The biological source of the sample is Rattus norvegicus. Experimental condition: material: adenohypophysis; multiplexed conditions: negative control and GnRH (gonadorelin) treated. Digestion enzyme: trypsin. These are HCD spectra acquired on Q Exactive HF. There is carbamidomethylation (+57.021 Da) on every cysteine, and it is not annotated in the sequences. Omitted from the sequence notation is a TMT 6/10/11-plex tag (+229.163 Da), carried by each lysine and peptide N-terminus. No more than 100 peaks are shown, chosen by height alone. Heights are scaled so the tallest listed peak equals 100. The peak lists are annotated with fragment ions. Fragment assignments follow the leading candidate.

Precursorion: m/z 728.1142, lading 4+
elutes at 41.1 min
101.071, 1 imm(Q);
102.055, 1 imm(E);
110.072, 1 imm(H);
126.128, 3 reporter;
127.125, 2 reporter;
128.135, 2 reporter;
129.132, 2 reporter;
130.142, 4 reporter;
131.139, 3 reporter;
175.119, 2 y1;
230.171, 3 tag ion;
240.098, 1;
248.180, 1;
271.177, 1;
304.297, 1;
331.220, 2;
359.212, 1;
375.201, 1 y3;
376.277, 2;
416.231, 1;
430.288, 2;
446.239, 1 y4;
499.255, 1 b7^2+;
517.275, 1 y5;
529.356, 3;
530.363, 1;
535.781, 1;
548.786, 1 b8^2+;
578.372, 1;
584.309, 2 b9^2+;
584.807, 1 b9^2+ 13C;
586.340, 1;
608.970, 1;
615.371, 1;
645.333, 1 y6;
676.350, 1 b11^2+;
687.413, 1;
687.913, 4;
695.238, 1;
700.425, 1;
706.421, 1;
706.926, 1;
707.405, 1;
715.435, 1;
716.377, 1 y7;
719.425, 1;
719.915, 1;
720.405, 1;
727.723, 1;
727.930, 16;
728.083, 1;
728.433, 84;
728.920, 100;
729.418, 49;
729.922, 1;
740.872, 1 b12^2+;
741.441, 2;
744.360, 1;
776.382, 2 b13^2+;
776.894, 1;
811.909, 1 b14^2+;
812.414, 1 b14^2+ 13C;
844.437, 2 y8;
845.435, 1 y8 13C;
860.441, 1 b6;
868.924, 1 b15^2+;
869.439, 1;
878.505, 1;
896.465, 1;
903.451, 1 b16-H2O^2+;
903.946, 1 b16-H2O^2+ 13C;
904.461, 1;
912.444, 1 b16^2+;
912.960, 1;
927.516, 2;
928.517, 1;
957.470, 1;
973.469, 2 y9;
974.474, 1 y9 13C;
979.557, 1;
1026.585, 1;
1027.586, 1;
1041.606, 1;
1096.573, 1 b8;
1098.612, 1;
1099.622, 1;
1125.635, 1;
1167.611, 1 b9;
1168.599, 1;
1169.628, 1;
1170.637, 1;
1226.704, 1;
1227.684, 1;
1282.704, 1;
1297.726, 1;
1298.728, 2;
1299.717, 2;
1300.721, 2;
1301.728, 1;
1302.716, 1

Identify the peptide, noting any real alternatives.
1. MAEIGEHVAPSEAANSLEQAQAAAER | 0.99

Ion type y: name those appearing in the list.
y1, y3, y4, y5, y6, y7, y8 and y9.

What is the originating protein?
Multifunctional protein CAD (Cad, A0A8I5ZMM2), residues 601 to 626.

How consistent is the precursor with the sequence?
Error +3.1 ppm vs. calculated m/z 728.1120.